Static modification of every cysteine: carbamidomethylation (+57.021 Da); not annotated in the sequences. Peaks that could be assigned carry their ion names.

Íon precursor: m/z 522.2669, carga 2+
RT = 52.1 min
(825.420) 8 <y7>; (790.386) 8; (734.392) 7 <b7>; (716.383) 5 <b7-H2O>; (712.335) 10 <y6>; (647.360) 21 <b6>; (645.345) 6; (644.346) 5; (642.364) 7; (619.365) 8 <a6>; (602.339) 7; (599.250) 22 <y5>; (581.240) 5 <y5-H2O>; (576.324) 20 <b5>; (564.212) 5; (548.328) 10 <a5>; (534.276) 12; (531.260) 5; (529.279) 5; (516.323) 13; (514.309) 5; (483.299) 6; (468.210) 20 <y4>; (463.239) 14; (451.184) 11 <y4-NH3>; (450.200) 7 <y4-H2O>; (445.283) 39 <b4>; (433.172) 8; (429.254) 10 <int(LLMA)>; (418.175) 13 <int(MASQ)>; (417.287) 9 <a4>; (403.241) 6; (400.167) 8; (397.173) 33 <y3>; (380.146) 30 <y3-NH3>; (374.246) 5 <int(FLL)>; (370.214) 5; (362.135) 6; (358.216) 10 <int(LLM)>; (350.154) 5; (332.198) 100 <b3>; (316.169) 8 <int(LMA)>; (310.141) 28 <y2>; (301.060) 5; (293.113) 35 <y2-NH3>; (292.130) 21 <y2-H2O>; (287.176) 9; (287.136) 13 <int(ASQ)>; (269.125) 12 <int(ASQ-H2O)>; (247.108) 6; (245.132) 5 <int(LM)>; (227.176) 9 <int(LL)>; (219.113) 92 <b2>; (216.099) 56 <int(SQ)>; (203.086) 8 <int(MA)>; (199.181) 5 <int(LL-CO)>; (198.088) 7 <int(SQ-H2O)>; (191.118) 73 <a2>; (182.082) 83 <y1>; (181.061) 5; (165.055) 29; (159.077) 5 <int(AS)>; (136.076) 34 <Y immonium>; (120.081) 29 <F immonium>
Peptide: AFLLMASQY - 0.99
Monoisotopic mass: 1042.5158 Da
Explained intensity: 83%
From protein: Adenylyl cyclase-associated protein 2 (CAP2, P40123)
Residues: 87-95
Taxon: Homo sapiens
Precursor neutral mass: 1042.519 Da

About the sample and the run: Organism of origin: Homo sapiens. Fragmentation method: HCD.